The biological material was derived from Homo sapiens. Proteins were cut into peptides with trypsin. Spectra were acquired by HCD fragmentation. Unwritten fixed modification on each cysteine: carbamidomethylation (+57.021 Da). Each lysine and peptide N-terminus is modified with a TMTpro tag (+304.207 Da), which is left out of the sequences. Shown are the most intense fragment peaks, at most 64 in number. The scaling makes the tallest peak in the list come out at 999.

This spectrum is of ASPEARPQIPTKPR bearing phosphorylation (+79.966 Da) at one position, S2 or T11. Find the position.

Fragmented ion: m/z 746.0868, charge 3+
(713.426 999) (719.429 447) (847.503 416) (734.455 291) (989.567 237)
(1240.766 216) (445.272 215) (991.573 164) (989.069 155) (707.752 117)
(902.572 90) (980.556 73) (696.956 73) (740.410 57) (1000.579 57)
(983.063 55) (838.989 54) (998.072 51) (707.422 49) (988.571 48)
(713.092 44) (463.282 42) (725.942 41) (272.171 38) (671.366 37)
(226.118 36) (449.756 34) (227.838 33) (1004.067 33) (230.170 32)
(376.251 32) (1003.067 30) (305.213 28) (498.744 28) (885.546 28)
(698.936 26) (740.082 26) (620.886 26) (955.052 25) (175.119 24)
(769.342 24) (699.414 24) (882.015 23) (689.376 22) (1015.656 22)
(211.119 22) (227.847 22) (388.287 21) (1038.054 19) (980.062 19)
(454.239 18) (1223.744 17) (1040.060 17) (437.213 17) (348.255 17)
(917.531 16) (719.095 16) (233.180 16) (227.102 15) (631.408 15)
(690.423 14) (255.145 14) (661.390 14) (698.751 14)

The site of modification is S2; the peptide is AS[Phospho]PEARPQIPTKPR. The site that agrees with y10++ at 734.455, y12++ at 847.503 and y8 at 1240.766 is S2 and not T11.

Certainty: 99%
Identified fragments:
| m/z | ion |
|---|---|
| 175.119 | y1 |
| 226.118 | internal PQ |
| 227.102 | internal PE |
| 255.145 | y2-NH3 |
| 272.171 | y2 |
| 305.213 | whole tag |
| 348.255 | a1 |
| 376.251 | b1 |
| 445.272 | b2-H3PO4 |
| 449.756 | b6-H3PO4++ |
| 454.239 | internal PEAR |
| 498.744 | b6++ |
| 620.886 | y8++ |
| 631.408 | internal PTK |
| 671.366 | b4-H3PO4 |
| 690.423 | y9-NH3++ |
| 698.936 | y9++ |
| 713.426 | parent-H3PO4+++ |
| 725.942 | y10-NH3++ |
| 734.455 | y10++ |
| 740.082 | parent-H2O+++ |
| 740.410 | parent-NH3+++ |
| 769.342 | b4 |
| 838.989 | y12-NH3++ |
| 847.503 | y12++ |
| 882.015 | y13-H3PO4++ |
| 885.546 | y5-NH3 |
| 902.572 | y5 |
| 1015.656 | y6 |
| 1223.744 | y8-NH3 |
| 1240.766 | y8 |